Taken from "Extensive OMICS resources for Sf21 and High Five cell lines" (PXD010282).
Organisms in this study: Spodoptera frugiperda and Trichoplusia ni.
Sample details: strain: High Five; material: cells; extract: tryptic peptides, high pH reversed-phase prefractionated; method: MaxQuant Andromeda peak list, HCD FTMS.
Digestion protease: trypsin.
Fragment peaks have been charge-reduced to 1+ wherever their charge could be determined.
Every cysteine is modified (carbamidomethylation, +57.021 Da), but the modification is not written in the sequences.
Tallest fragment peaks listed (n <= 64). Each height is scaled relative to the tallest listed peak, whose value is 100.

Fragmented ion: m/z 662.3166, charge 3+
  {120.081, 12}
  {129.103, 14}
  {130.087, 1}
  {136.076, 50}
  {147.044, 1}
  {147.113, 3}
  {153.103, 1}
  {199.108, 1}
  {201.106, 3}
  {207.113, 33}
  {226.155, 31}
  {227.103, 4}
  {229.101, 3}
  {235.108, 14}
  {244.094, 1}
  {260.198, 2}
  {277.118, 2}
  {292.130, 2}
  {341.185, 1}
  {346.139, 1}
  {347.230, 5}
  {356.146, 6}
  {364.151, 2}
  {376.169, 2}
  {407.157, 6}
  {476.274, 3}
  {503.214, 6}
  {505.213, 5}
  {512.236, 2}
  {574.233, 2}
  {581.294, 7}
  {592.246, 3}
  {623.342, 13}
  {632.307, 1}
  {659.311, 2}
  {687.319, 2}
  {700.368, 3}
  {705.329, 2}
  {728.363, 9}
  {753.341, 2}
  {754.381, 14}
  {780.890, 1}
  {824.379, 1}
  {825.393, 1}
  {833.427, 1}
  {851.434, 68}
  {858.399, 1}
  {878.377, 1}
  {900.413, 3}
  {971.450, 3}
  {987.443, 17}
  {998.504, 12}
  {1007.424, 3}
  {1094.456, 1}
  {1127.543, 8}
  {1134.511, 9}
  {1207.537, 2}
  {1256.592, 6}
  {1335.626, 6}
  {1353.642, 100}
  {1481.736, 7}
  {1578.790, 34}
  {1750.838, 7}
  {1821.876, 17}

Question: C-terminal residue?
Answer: K = lysine.

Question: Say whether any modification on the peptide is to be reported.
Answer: No reportable modification.

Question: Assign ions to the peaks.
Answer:
m/z 147.113: y_1 +K
m/z 260.198: y_2 +L
m/z 347.230: y_3 +S
m/z 476.274: y_4 +E
m/z 623.342: y_5 +F
m/z 754.381: y_6 +M
m/z 851.434: y_7 +P
m/z 998.504: y_8 +F
m/z 1127.543: y_9 +E
m/z 1256.592: y_10 +E
m/z 1353.642: y_11 +P
m/z 1481.736: y_12 +K
m/z 1578.790: y_13 +P
m/z 1750.838: y_15 +GD
m/z 1821.876: y_16 +A
m/z 235.108: b_2 +YA
m/z 292.130: b_3 +G
m/z 407.157: b_4 +D
m/z 632.307: b_6 +PK
m/z 858.399: b_8 +PE
m/z 987.443: b_9 +E
m/z 1134.511: b_10 +F
m/z 129.103: y_1-H2O
m/z 130.087: y_1-NH3
m/z 833.427: y_7-H2O
m/z 1335.626: y_11-H2O
m/z 780.890: y_13-H2O++
m/z 207.113: a_2
m/z 199.108: int PE-CO
m/z 201.106: int PM-CO
m/z 226.155: int PK
m/z 227.103: int PE
m/z 229.101: int PM
m/z 244.094: int AGD
m/z 277.118: int EF
m/z 341.185: int DPK
m/z 346.139: int FES-H2O
m/z 356.146: int PEE
m/z 364.151: int FES
m/z 376.169: int FPM
m/z 503.214: int PEEF
m/z 505.213: int EFPM
m/z 581.294: int PKPEE
m/z 592.246: int PMFES
m/z 705.329: int PMFESL
m/z 728.363: int PKPEEF
m/z 120.081: immonium F
m/z 136.076: immonium Y

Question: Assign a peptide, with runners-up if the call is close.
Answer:
1) YAGDPKPEEFPMFESLK - very strong